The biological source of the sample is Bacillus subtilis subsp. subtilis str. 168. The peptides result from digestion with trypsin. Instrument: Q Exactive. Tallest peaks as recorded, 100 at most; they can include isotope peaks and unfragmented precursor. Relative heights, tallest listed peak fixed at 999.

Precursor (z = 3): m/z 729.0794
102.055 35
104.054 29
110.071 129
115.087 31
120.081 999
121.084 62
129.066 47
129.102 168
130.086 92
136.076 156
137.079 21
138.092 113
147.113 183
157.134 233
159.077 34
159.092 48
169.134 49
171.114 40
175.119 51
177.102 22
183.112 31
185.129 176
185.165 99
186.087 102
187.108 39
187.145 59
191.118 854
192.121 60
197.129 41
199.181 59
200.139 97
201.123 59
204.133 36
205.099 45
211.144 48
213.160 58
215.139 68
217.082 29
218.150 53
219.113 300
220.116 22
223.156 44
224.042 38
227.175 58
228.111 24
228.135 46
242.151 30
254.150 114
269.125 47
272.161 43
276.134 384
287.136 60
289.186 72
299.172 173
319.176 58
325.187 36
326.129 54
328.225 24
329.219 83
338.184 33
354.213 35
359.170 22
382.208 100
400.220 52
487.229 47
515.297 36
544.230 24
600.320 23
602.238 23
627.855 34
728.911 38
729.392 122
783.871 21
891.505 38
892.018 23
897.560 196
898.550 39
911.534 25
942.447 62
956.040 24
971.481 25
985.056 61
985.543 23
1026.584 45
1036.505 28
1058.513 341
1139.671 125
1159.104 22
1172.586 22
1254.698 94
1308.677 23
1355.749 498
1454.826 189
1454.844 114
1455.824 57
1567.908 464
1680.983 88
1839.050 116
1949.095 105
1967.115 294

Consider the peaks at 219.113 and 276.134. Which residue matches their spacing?
The two peaks differ by 57.021; this matches glycine (G), residue mass 57.021.

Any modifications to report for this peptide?
None.

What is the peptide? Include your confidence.
AFGAGTIIVTDLEPLRLEAAK, probability 0.99

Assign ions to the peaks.
102.055 is imm. E, 120.081 is imm. F, 121.084 is imm. F M+1, 129.066 is internal GA, 129.102 is y1-18, 130.086 is y1-17, 147.113 is y1, 159.077 is internal GT, 177.102 is internal FG-28, 185.165 is internal IV-28, 186.087 is internal GAG, 187.145 is internal TI-28, 191.118 is a2, 192.121 is a2 M+1, 197.129 is internal TI-18, 199.181 is internal II-28, 200.139 is y2-18, 201.123 is y2-17, 205.099 is internal FG, 211.144 is internal PL, 213.160 is internal IV, 215.139 is internal TI, 217.082 is internal TD, 218.150 is y2, 219.113 is b2, 220.116 is b2 M+1, 227.175 is internal II, 272.161 is y3-17, 276.134 is b3, 287.136 is internal GAGT, 289.186 is y3, 328.225 is internal TII, 400.220 is y4-18, 487.229 is b6-18, 600.320 is b7-18, 627.855 is y11^2+, 891.505 is y16^2+, 897.560 is y8, 911.534 is y17-17^2+, 1026.584 is y9, 1139.671 is y10, 1254.698 is y11, 1355.749 is y12, 1454.826 is y13, 1455.824 is y13 M+1, 1567.908 is y14, 1680.983 is y15, 1839.050 is y17, 1949.095 is y19-18, 1967.115 is y19

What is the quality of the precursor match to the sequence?
theoretical_mz=729.0791; error=+0.4 ppm.